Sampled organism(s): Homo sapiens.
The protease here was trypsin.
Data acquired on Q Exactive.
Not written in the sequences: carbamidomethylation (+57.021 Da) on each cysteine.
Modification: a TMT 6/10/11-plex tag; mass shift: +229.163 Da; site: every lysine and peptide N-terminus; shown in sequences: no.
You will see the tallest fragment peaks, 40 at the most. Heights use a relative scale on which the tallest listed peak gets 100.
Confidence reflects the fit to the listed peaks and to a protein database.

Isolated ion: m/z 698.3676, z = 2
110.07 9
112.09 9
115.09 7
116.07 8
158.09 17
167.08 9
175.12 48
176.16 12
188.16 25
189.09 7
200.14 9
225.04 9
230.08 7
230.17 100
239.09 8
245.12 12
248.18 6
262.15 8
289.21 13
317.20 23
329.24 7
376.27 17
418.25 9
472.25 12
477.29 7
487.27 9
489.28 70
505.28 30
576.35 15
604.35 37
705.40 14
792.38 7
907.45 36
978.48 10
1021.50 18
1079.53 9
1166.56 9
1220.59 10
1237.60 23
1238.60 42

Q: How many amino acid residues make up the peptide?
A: 11 residues in total.

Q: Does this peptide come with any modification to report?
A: No.

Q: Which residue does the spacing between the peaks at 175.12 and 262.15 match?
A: A difference of 87.03 is observed; it matches serine (S), residue mass 87.03.

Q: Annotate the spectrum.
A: y1 = 175.12; y2 = 262.15; y4 = 489.28; y7 = 792.38; y9 = 978.48; y10 = 1079.53; b1 = 317.20; b2 = 418.25; b3 = 505.28; b4 = 604.35; b5 = 705.40; b7 = 907.45; b8 = 1021.50; y1-NH3 = 158.09; y2-NH3 = 245.12; y4-NH3 = 472.25; b3-H2O = 487.27; a1 = 289.21; a3 = 477.29; a4 = 576.35; int. TS = 189.09; int. DN = 230.08; immonium R-NH3 = 112.09; intact tag = 230.17

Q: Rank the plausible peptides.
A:
- STSVTSDNLSR (near certain, 99%)

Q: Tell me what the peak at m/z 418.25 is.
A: The ion b2 gives the peak at m/z 418.25; it corresponds to the first 2 residues (ST), charge 1+.